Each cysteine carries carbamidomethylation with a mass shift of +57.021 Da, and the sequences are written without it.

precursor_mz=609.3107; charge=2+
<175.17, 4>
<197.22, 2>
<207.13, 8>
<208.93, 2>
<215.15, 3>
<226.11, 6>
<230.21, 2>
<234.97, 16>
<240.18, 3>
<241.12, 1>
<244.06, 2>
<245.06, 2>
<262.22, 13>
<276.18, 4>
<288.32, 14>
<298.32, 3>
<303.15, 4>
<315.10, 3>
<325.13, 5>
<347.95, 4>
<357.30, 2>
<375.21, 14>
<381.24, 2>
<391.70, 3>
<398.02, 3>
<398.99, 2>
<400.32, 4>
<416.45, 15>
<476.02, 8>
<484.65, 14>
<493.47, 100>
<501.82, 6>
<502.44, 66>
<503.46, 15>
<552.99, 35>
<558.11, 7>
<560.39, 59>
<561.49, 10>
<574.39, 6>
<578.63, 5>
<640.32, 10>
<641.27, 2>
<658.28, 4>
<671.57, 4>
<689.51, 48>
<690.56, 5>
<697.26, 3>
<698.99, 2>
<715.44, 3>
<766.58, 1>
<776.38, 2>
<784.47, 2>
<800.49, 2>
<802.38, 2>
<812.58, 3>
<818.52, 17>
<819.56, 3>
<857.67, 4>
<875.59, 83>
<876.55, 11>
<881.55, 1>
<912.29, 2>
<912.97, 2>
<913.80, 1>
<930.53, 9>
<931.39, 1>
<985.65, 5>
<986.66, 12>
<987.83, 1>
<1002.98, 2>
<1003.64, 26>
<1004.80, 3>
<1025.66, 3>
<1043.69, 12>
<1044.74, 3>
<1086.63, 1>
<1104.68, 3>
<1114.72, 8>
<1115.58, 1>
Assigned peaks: [(175.17, "y(1)"), (288.32, "y(2)"), (416.45, "y(3)"), (503.46, "y(4)"), (560.39, "y(5)"), (689.51, "y(6)"), (818.52, "y(7)"), (875.59, "y(8)"), (1003.64, "y(9)"), (502.44, "y(9) 2+"), (1104.68, "y(10)"), (552.99, "y(10) 2+"), (215.15, "b(2)"), (400.32, "b(4)"), (715.44, "b(7)"), (930.53, "b(9)"), (1043.69, "b(10)"), (671.57, "y(6)-H2O"), (800.49, "y(7)-H2O"), (985.65, "y(9)-H2O"), (986.66, "y(9)-NH3"), (493.47, "y(9)-H2O 2+"), (197.22, "b(2)-H2O"), (640.32, "b(6)-H2O"), (784.47, "b(8)-H2O"), (1025.66, "b(10)-H2O"), (561.49, "y(5) isotope"), (641.27, "b(6)-H2O isotope"), (690.56, "y(6) isotope"), (819.56, "y(7) isotope"), (876.55, "y(8) isotope"), (931.39, "b(9) isotope"), (987.83, "y(9)-NH3 isotope"), (1004.80, "y(9) isotope"), (1044.74, "b(10) isotope")]
Leading candidate: ITQGEEGSQIR
ID confidence: 0.99
Mods: none
Chemical formula: C49H84N16O20
Theoretical neutral mass: 1216.6048 Da
Precursor error: +1.7 ppm
Intensity explained: 76%
Bond coverage: 10 of 10
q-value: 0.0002
Protein match: DEAD-box ATP-dependent RNA helicase CshB (cshB, P54475)
Location: 95-105
Neutral mass: 1216.607 Da
Order not fixed by the main ion series: none

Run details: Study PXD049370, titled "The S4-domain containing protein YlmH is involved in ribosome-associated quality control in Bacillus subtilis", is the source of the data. Sampled organism(s): Bacillus subtilis subsp. subtilis str. 168. Conditions of this sample: strain: 168; material: cells; medium: LB; extract: anti-FLAG affinity pull-down, in-gel tryptic digest. The proteins had been digested by trypsin. Recorded on Q Exactive Plus. Expect fragment mass errors of up to 0.5 m/z.